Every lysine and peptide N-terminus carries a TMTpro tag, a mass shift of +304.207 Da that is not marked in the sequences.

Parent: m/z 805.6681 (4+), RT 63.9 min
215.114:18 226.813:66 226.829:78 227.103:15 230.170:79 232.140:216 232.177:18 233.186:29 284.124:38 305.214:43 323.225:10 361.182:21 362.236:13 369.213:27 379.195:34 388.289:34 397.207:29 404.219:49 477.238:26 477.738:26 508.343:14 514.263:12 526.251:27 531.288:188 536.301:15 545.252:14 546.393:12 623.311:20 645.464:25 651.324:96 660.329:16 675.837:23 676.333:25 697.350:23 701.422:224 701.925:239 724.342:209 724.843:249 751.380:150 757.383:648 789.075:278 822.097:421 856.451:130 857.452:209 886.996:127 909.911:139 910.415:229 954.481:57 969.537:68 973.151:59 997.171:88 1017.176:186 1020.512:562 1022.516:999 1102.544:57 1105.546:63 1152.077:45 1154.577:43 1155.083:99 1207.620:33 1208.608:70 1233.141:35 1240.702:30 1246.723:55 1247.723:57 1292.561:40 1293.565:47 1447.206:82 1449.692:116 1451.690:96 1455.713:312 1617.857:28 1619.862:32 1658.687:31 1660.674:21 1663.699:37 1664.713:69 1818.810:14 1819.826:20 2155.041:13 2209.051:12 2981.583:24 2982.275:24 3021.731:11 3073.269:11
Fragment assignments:
y(2) 232.140
y(3) 361.182
y(5) 531.288
y(6) 660.329
y(7) 757.383
y(7)++ 379.195
y(8) 856.451
y(9) 969.537
y(10)++ 701.422
y(14)++ 886.996
b(1) 362.236
b(3) 536.301
b(4) 651.324
b(5)++ 404.219
b(8)++ 623.311
b(10)++ 724.342
b(14) 1818.810
b(14)++ 909.911
y(2)-NH3 215.114
y(5)-NH3 514.263
b(6)-NH3++ 477.238
internal PEG 284.124
internal PEGI 397.207
internal PEGIE 526.251
internal KLV 645.464
tag ion 305.214
b(6)-NH3++ isotope 477.738
y(10)++ isotope 701.925
b(10)++ isotope 724.843
b(14)++ isotope 910.415
b(14) isotope 1819.826
Top hit: GSSDRYFQSDNAADKLVPEGIEGR (99%)
Formula: C126[13C]14H221N35[15N]4O47
Precursor error: -0.6 ppm
Matched intensity: 39%
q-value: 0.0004
Precursor neutral mass: 3218.643 Da
Residues the ladder does not order: Y6-Q8, S9-D10, N11-D14, G20-I21, G23-R24

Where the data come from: Enzyme used for proteolysis: trypsin. Instrument: Orbitrap Fusion Lumos.